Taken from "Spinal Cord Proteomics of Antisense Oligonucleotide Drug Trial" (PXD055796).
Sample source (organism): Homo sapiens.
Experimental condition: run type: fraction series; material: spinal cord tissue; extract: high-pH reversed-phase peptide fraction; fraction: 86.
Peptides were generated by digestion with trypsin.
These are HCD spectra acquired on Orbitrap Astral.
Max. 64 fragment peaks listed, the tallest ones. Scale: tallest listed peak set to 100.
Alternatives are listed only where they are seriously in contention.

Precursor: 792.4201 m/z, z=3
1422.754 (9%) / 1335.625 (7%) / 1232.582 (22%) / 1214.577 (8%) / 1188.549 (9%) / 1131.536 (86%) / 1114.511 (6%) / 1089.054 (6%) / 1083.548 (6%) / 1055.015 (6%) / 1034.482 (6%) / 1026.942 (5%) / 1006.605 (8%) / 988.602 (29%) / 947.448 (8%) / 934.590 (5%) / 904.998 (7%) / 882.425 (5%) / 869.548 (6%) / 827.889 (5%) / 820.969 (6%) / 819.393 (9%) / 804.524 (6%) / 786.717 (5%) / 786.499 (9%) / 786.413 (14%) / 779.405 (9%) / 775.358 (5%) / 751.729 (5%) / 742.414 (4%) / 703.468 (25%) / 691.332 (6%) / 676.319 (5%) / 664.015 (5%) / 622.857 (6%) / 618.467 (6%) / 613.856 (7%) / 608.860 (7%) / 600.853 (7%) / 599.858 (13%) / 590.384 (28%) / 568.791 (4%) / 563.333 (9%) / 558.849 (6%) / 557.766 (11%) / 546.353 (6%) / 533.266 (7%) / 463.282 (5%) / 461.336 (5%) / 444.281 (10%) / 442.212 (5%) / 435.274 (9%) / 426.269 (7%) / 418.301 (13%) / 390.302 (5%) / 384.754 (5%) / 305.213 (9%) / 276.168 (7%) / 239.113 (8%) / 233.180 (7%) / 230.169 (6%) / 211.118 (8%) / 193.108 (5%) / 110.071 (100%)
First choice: [TMTpro]-IATITTTHTPSQQGTQETR (almost certain, 99%)
PTMs: a TMTpro tag on the N-terminus | Molecular formula: C93[13C]7H168N28[15N]2O36 | Monoisotopic mass: 2374.2413 Da | Precursor mass error: -1.2 ppm | Intensity explained: 69% | Protein match: Membrane-associated guanylate kinase, WW and PDZ domain-containing protein 1 (MAGI1, Q96QZ7) | Protein positions: 1108-1126 | Organism: Homo sapiens | Order not shown by the fragments: A2-T3, G14-T15, Q16-E17, T18-R19
What each peak is:
- y2, 276.168
- y4, 533.266
- y6, 691.332
- y7, 819.393
- y8, 947.448
- y9, 1034.482
- y10, 1131.536
- y11, 1232.582
- b1, 418.301
- b3, 590.384
- b4, 703.468
- b5, 804.524
- b7, 1006.605
- b9²⁺, 622.857
- y10-NH3, 1114.511
- y10-NH3²⁺, 557.766
- y11-H2O, 1214.577
- y12-H2O²⁺, 676.319
- y15-H2O²⁺, 827.889
- b5-H2O, 786.499
- b7-H2O, 988.602
- b8-H2O²⁺, 563.333
- b9-H2O²⁺, 613.856
- a1, 390.302
- a2, 461.336
- prec-H2O³⁺, 786.413
- internal TH-CO, 211.118
- internal TH, 239.113
- immonium H, 110.071
- tag ion, 305.213